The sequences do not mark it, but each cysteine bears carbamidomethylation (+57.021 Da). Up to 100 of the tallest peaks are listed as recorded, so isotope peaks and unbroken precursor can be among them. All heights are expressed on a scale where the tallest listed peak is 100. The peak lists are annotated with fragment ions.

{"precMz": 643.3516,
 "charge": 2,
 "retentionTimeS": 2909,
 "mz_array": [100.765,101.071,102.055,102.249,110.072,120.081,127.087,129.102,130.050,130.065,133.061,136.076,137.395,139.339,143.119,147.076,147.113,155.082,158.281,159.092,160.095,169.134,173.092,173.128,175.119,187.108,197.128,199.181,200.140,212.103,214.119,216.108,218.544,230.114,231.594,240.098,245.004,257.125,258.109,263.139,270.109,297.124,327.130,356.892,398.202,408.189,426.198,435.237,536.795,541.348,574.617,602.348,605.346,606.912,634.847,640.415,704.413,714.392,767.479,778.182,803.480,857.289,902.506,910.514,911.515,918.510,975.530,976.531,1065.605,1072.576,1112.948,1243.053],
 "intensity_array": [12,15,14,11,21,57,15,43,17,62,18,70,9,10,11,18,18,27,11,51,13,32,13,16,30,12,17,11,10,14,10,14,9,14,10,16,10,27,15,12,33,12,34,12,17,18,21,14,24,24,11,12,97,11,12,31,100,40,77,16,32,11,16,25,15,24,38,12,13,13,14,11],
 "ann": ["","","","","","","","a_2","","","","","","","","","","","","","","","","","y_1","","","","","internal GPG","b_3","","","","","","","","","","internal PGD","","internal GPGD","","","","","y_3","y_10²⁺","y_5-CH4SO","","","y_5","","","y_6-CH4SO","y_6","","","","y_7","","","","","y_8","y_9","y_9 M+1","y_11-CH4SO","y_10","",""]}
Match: GVGPGDVVGIM[Oxidation]LR (confidence 99%)
Modifications: oxidation on M11; Formula: C55H96N16O17S; Precursor error: +2.1 ppm; Backbone bonds with an ion: 8 of 12; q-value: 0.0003; Source protein: Medium/long-chain-fatty-acid--CoA ligase FadD6 (fadD6, O05307); Precursor neutral mass: 1284.689 Da

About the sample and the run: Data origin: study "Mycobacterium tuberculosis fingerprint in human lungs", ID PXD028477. Species in the dataset: Homo sapiens and Mycobacterium tuberculosis H37Rv. Conditions of this sample: material: exhaled breath condensate; extract: total protein, trypsin digest. Proteins were cut into peptides with trypsin. Mass spectrometer: Q Exactive HF-X.